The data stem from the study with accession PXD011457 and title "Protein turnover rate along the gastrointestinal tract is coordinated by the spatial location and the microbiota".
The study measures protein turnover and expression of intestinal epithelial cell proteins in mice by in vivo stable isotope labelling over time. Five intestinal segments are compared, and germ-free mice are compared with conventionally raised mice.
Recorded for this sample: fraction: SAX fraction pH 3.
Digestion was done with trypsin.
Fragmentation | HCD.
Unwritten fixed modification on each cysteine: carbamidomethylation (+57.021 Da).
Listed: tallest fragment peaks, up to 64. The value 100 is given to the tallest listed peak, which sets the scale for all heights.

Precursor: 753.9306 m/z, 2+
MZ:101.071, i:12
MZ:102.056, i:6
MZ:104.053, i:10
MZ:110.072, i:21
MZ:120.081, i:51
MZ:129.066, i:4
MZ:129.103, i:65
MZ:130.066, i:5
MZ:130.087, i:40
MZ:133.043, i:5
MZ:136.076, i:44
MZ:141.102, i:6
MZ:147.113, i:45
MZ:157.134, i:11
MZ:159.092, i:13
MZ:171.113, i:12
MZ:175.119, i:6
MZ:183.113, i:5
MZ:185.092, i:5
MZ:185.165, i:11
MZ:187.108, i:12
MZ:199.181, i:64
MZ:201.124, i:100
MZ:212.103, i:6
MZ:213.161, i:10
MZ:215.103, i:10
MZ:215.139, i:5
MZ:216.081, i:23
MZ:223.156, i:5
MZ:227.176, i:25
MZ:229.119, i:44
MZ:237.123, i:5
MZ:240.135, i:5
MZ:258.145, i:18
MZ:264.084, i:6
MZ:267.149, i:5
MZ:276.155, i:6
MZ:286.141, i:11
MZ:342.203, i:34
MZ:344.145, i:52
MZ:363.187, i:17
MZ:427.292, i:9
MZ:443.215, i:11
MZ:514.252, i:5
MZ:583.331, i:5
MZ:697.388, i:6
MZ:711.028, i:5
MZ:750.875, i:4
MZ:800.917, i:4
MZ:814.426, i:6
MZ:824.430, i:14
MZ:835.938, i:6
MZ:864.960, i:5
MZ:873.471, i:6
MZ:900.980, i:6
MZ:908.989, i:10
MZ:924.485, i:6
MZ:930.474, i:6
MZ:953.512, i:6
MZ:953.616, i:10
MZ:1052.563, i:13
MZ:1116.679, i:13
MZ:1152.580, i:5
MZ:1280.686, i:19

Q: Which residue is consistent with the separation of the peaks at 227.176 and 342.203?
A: A gap of 115.027 fits aspartate (D), residue mass 115.027.

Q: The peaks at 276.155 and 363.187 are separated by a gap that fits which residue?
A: Measured gap 87.032 versus residue mass 87.032: a match to serine (S).

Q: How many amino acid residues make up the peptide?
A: 13 residues long.

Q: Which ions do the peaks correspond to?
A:
- 147.113: y1+
- 276.155: y2+
- 363.187: y3+
- 953.512: y8+
- 583.331: y10++
- 1280.686: y11+
- 697.388: y12++
- 227.176: b2+
- 342.203: b3+
- 129.103: y1-H2O+
- 130.087: y1-NH3+
- 258.145: y2-H2O+
- 199.181: a2+
- 102.056: Imm-E
- 136.076: Imm-Y

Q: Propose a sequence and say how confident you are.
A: LLDIVARSLYSEK
Confidence: confident

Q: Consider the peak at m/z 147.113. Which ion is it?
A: Ion: y1+. m/z: 147.113. Corresponds to the last residue (K), charge 1+.

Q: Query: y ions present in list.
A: y1, y2, y3, y8, y10, y11 and y12.

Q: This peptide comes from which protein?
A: Heat shock protein 75 kDa, mitochondrial (Trap1, Q9CQN1), residues 99 to 111.